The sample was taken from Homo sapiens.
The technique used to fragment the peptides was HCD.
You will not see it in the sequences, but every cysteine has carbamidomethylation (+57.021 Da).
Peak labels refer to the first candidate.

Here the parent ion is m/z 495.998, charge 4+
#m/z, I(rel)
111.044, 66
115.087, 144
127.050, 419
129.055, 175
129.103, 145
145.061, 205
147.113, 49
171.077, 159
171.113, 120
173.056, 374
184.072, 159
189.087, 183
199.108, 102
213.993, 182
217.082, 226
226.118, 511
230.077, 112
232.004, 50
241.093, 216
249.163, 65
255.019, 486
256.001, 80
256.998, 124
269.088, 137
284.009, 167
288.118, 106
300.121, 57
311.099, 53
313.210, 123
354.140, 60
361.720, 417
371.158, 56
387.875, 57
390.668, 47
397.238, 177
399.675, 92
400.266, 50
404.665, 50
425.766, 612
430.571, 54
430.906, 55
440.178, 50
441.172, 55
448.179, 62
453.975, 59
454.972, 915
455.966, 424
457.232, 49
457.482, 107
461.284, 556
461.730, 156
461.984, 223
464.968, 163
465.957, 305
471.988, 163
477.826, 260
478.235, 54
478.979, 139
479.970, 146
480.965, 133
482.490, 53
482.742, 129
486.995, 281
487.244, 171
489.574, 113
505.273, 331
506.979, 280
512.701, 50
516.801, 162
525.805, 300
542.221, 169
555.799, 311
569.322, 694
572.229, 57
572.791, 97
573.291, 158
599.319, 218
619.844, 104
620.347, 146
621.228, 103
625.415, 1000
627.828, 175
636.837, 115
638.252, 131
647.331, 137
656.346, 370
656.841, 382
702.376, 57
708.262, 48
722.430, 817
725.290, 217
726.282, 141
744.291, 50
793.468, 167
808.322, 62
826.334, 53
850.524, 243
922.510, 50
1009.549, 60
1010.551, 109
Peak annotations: nothing assigned
Top hit: unknown
Measured neutral mass: 1979.963 Da